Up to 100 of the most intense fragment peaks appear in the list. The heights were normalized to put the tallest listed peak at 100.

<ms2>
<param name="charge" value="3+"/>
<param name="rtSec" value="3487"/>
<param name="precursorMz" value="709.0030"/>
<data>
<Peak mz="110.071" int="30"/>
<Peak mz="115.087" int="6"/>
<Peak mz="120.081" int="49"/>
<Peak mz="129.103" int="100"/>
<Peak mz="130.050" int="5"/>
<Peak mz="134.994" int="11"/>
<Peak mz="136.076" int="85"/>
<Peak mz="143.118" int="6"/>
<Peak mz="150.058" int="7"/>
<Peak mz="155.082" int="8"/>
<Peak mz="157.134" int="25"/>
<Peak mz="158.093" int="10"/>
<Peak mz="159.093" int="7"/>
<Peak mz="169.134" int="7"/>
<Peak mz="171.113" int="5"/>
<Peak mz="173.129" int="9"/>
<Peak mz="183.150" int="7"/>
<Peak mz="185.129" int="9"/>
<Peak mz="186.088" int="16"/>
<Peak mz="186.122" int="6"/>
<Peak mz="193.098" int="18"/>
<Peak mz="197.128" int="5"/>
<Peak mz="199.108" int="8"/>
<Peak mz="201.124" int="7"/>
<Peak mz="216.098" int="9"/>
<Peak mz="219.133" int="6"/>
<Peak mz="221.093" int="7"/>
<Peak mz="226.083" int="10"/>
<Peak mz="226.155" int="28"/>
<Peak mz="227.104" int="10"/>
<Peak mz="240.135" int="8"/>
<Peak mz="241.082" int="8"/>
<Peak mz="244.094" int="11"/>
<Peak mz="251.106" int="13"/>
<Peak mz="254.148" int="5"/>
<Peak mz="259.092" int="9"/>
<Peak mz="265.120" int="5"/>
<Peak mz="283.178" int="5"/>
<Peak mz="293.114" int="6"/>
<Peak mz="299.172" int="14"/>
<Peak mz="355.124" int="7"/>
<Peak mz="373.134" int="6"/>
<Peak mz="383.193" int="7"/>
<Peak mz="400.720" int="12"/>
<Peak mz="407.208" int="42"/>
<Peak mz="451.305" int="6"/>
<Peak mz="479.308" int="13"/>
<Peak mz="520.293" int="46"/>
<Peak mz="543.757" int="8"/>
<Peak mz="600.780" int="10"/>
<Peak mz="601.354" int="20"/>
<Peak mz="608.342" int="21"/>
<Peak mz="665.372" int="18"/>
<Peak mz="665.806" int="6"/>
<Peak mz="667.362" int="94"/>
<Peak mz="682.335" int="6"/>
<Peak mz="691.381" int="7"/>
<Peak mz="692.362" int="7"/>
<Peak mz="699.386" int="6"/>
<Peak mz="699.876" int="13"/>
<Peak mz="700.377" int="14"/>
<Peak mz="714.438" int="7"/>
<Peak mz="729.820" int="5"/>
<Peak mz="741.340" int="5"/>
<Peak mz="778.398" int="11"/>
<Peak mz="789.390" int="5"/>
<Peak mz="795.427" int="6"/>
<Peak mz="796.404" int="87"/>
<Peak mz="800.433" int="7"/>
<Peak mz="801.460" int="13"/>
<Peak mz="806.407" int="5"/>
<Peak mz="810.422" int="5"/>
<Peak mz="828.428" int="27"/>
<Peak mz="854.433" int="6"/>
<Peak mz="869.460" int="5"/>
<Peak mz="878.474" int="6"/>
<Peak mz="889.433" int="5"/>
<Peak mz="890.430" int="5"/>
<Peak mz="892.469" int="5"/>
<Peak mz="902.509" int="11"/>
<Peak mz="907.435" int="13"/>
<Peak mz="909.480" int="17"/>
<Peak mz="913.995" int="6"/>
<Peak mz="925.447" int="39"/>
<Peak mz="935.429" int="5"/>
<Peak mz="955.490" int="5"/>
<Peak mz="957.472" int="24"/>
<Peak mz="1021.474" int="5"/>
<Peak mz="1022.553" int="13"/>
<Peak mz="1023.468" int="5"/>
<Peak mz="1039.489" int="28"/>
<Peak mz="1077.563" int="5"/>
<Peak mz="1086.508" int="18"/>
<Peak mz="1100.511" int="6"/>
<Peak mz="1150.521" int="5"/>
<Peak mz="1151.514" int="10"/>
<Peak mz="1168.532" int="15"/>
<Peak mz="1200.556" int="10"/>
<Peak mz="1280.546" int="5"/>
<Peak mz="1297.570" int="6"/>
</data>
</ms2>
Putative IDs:
#1 PKGPVEGYEENEEFLRTM, probability 99%
Molecular formula: C93H141N23O32S | Cleavages seen: 13 of 17 | Source protein: Multifunctional methyltransferase subunit TRM112-like protein (TRMT112, Q9UI30) | Protein's organism: Homo sapiens
What each peak is: 667.362 is y5, 796.404 is y6, 136.076 is immonium Y, 120.081 is immonium F, 520.293 is y4, 407.208 is y3, 925.447 is y7, 226.155 is b2, 1039.489 is y8, 828.428 is b8, 957.472 is b9, 608.342 is b6, 1086.508 is b10, 193.098 is int. GY-CO, 1168.532 is y9, 251.106 is y2, 907.435 is y7-H2O, 778.398 is y6-H2O, 244.094 is int. EN, 600.780 is b11(2+), 1200.556 is b11, 226.083 is int. EN-H2O, 1151.514 is y9-NH3, 259.092 is int. EE, 216.098 is int. EN-CO, 155.082 is int. GP, 543.757 is b10(2+), 241.082 is int. EE-H2O, 221.093 is int. GY, 800.433 is a8, 169.134 is int. PV-CO, 150.058 is y1, 355.124 is int. EEN-H2O, 383.193 is int. GPVE, 293.114 is int. YE, 373.134 is int. EEN, 1297.570 is y10, 186.122 is int. KG, 1021.474 is y8-H2O, 254.148 is int. GPV, 729.820 is b13(2+), 1280.546 is y10-NH3, 265.120 is int. YE-CO, 1150.521 is y9-H2O, 197.128 is int. PV, 810.422 is b8-H2O, 283.178 is b3

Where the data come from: Species in the dataset: Escherichia coli and Homo sapiens. There was no protease digestion in this experiment. Measured on Orbitrap Exploris 480 (HCD).